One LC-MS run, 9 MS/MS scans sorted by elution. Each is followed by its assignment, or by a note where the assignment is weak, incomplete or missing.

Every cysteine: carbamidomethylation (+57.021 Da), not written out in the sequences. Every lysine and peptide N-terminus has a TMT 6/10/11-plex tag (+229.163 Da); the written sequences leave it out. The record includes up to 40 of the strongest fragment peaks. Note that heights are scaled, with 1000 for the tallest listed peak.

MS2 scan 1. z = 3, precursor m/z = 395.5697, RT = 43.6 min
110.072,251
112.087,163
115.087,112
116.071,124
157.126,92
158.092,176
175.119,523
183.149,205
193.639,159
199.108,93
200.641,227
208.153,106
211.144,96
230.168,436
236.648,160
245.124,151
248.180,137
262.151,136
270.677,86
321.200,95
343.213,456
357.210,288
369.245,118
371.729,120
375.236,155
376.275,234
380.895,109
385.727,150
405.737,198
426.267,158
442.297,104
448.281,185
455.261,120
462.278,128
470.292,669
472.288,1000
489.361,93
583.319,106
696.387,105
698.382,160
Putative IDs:
1) RTPEPLSR [0.99]
Fragment matches:
112.087: Imm-R-NH3
158.092: y1-NH3
175.119: y1
183.149: internal PL-CO
193.639: b1++
199.108: internal TP
211.144: internal PL
230.168: intact tag
236.648: y4++
245.124: y2-NH3
262.151: y2
357.210: b4++
375.236: y3
405.737: b5++
455.261: y4-NH3
462.278: b6++
470.292: b2-NH3
472.288: y4
583.319: y5-H2O
696.387: b4-NH3
698.382: y6

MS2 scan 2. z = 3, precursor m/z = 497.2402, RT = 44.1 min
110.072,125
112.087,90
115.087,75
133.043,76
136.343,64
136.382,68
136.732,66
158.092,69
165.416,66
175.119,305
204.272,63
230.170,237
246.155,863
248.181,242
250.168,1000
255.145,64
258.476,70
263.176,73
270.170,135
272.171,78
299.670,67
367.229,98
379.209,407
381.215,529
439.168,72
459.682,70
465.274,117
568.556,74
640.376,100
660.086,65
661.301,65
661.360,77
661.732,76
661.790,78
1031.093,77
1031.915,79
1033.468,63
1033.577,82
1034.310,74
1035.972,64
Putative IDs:
1) HCVM[+15.9949]VEAAGDR [0.60]
Fragment matches:
110.072: Imm-H
112.087: Imm-R-NH3
133.043: Imm-C(cam)
158.092: y1-NH3
175.119: y1
230.170: intact tag
367.229: b1

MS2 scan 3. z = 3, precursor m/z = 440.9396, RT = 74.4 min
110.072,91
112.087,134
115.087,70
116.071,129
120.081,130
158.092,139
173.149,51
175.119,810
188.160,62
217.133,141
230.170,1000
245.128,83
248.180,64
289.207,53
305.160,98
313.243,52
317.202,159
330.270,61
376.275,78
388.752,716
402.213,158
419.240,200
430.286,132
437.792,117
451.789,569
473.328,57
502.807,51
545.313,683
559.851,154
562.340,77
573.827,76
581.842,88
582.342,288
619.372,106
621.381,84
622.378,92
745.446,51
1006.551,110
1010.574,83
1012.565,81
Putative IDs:
1) SIDKPFR [0.99]
Fragment matches:
112.087: Imm-R-NH3
120.081: Imm-F
158.092: y1-NH3
175.119: y1
217.133: internal PF-CO
230.170: intact tag
245.128: internal PF
289.207: a1
305.160: y2-NH3
317.202: b1
388.752: y4++
402.213: y3-NH3
419.240: y3
430.286: b2
451.789: b4++
502.807: y6++
545.313: b3

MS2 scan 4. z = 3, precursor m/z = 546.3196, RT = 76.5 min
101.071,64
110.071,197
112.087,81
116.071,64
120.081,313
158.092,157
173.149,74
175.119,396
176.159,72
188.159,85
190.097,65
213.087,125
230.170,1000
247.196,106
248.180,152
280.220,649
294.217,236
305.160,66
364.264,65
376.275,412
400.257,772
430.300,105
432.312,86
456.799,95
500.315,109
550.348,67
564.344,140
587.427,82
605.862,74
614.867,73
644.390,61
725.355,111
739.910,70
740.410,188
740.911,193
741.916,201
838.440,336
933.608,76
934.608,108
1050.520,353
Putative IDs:
1) KPDISQTSFR [0.99]
Fragment matches:
101.071: Imm-Q
112.087: Imm-R-NH3
120.081: Imm-F
158.092: y1-NH3
175.119: y1
213.087: internal PD
230.170: intact tag
294.217: b1++
305.160: y2-NH3
400.257: b3++
456.799: b4++
500.315: b5++
564.344: b6++
587.427: b1
605.862: b7-H2O++
614.867: b7++
725.355: y6
838.440: y7
1050.520: y9

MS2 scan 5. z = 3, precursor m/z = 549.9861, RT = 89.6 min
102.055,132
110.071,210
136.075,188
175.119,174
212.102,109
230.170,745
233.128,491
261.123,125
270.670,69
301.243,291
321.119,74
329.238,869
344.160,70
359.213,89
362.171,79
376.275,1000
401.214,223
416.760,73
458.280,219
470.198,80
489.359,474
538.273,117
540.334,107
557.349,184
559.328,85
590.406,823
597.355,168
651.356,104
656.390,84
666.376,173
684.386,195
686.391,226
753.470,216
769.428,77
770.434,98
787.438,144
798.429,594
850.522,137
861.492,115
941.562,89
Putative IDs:
1) VPNGSNPYTLK [0.99]
Fragment matches:
136.075: Imm-Y
212.102: internal PN
230.170: intact tag
233.128: internal PY-CO
261.123: internal PY
301.243: a1
329.238: b1
344.160: internal PYT-H2O
362.171: internal PYT
376.275: y1
416.760: y5-H2O++
470.198: internal PNGSN
489.359: y2
540.334: b3
590.406: y3
597.355: b4
651.356: y10-H2O++
656.390: a5
666.376: b5-H2O
684.386: b5
753.470: y4
770.434: a6
798.429: b6
850.522: y5
Another precursor seems to contribute: EVVETPLLHPER (3+, m/z 549.98): y1 175.119, y3 401.214, b2 458.280, y4 538.273, b3 557.349, b4 686.391, b5 787.438, y7 861.492

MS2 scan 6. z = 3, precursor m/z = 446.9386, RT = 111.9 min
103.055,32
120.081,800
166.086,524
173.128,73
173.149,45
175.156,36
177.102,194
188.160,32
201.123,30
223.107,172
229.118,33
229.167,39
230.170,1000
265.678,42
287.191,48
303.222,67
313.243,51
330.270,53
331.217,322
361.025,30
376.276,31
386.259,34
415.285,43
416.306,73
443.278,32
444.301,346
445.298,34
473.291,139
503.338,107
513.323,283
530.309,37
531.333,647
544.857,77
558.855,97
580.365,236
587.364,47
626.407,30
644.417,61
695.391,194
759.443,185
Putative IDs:
1) TLSIDKGF [0.99]
Fragment matches:
120.081: Imm-F
166.086: y1
173.128: internal LS-CO
201.123: internal LS
223.107: y2
229.118: internal ID
230.170: intact tag
303.222: a1
331.217: b1
415.285: internal KG
416.306: a2
444.301: b2
445.298: internal DK-CO
473.291: internal DK
503.338: a3
513.323: b3-H2O
530.309: internal DKG
531.333: b3
558.855: b6++
580.365: y3
587.364: b7++
626.407: b4-H2O
644.417: b4
695.391: y4
759.443: b5

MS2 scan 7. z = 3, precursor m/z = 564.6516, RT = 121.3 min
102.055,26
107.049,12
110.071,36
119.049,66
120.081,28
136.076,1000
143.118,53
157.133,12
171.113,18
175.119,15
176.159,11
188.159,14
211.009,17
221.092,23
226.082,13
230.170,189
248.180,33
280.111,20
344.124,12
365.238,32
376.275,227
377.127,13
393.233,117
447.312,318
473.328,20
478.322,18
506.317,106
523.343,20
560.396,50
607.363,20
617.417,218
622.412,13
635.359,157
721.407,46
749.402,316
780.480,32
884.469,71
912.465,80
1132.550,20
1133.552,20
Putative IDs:
1) YLENYYGLAK [0.99]
Fragment matches:
102.055: Imm-E
136.076: Imm-Y
143.118: internal GL-CO
171.113: internal GL
221.092: internal YG
230.170: intact tag
365.238: a1
376.275: y1
393.233: b1
447.312: y2
478.322: a2
506.317: b2
560.396: y3
607.363: a3
617.417: y4
635.359: b3
721.407: a4
749.402: b4
780.480: y5
884.469: a5
912.465: b5
1132.550: b7
1133.552: b7 13C

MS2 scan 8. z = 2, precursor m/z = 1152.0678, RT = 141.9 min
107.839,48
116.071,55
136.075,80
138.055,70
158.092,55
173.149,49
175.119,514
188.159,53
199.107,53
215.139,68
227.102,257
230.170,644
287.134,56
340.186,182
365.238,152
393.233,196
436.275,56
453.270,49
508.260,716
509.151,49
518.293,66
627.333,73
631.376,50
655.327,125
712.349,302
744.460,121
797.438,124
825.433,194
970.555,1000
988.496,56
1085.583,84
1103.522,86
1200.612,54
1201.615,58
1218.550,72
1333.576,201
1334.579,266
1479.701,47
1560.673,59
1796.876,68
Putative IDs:
1) YDFGIYDDDPEIITLER [0.99]
Fragment matches:
136.075: Imm-Y
158.092: y1-NH3
175.119: y1
199.107: internal PE-CO
215.139: internal IT
227.102: internal PE
230.170: intact tag
287.134: y2-NH3
340.186: internal PEI
365.238: a1
393.233: b1
453.270: internal PEII
508.260: b2
509.151: internal YDDD
518.293: y4
627.333: a3
631.376: y5
655.327: b3
712.349: b4
744.460: y6
797.438: a5
825.433: b5
970.555: y8
988.496: b6
1085.583: y9
1103.522: b7
1200.612: y10
1201.615: y10 13C
1218.550: b8
1333.576: b9
1334.579: b9 13C

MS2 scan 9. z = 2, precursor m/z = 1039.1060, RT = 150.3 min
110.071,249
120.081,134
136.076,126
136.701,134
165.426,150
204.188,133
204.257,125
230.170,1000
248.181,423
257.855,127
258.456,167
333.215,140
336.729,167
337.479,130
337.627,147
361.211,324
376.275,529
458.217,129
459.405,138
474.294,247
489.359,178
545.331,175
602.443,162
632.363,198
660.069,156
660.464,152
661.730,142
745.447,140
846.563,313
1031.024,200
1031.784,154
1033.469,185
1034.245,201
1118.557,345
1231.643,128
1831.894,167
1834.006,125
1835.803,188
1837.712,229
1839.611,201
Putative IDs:
1) MIASIEEDLPFLLK [0.99]
Fragment matches:
120.081: Imm-F
230.170: intact tag
333.215: a1
361.211: b1
376.275: y1
474.294: b2
489.359: y2
545.331: b3
602.443: y3
632.363: b4
745.447: b5
846.563: y5
1118.557: b8
1231.643: b9

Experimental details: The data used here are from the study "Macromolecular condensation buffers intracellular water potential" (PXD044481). The biological source of the sample is Mus musculus. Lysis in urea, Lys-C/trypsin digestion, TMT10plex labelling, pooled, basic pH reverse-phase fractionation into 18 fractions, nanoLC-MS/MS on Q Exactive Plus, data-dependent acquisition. Conditions of this sample: material: primary lung fibroblasts; tmt channels: control, hypoosmotic, hyperosmotic, low temperature, high temperature (duplicates) mixed in one run. The proteins were cleaved with trypsin. Acquired with HCD fragmentation.